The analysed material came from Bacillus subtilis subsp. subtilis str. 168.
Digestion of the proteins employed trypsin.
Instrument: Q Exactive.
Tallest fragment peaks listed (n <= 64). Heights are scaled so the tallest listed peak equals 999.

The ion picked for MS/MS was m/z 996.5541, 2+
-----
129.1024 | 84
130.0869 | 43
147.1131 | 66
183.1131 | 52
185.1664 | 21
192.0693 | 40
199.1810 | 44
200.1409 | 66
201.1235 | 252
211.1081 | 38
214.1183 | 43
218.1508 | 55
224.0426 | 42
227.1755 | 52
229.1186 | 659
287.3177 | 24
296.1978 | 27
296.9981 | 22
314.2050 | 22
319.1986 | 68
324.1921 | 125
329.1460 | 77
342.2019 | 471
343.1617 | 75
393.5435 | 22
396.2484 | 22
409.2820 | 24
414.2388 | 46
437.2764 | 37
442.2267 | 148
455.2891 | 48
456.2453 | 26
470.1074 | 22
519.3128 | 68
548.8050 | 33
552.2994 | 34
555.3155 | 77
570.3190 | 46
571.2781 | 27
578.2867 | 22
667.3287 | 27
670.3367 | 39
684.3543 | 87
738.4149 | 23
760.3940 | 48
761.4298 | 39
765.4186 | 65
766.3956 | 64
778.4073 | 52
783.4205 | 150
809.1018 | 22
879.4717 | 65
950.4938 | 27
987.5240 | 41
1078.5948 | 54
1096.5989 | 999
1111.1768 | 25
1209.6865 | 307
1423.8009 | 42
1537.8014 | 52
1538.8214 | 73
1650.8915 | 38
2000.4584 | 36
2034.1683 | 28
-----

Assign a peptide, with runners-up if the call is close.
1) EVIIDNVIPTHLESLTAK (very strong)

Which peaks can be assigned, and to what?
147.1131 is y1, 218.1508 is y2, 319.1986 is y3, 519.3128 is y5, 761.4298 is y7, 1096.5989 is y10, 548.8050 is y10 2+, 1209.6865 is y11, 1537.8014 is y14, 1650.8915 is y15, 229.1186 is b2, 342.2019 is b3, 455.2891 is b4, 570.3190 is b5, 684.3543 is b6, 783.4205 is b7, 129.1024 is y1-H2O, 130.0869 is y1-NH3, 200.1409 is y2-H2O, 1078.5948 is y10-H2O, 211.1081 is b2-H2O, 324.1921 is b3-H2O, 437.2764 is b4-H2O, 552.2994 is b5-H2O, 667.3287 is b6-NH3, 765.4186 is b7-H2O, 766.3956 is b7-NH3, 879.4717 is b8-NH3, 201.1235 is a2, 314.2050 is a3, 199.1810 is internal II-CO, 214.1183 is internal NV, 227.1755 is internal II, 329.1460 is internal DNV, 343.1617 is internal IDN, 442.2267 is internal IDNV, 456.2453 is internal IIDN

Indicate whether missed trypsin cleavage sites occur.
Missed sites: 0.